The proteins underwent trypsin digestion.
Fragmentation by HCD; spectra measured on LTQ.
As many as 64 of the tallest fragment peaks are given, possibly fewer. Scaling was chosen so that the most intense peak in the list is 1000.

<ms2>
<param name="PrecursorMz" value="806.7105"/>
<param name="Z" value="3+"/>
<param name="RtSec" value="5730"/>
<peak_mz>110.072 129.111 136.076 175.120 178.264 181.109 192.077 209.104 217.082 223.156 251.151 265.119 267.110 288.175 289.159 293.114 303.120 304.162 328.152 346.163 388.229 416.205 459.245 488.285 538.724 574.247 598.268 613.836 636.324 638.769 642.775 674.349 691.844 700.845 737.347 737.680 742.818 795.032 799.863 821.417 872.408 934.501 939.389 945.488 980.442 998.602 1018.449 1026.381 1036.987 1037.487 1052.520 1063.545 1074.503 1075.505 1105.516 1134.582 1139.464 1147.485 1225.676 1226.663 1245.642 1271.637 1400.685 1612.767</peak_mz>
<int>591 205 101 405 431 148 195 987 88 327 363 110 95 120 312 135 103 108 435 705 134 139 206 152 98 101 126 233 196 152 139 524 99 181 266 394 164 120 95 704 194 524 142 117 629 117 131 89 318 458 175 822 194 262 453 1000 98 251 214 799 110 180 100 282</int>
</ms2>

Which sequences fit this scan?
1) AHHISEMPDEHAELFGEAIER | 99%

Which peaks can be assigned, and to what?
175.120 [y1], 304.162 [y2], 488.285 [y4], 674.349 [y6], 821.417 [y7], 934.501 [y8], 1063.545 [y9], 1134.582 [y10], 1271.637 [y11], 636.324 [y11^2+], 1400.685 [y12], 700.845 [y12^2+], 1612.767 [y14], 872.408 [y15^2+], 980.442 [y17^2+], 1036.987 [y18^2+], 1105.516 [y19^2+], 737.347 [y19^3+], 209.104 [b2], 346.163 [b3], 459.245 [b4], 1018.449 [b9], 1147.485 [b10], 574.247 [b10^2+], 642.775 [b11^2+], 742.818 [b13^2+], 691.844 [y12-H2O^2+], 328.152 [b3-H2O], 181.109 [a2], 217.082 [int(SE)], 223.156 [int(HI-CO)], 251.151 [int(HI)], 267.110 [int(EH)], 110.072 [imm H], 737.680 [y19^3+ 13C], 1037.487 [y18^2+ 13C]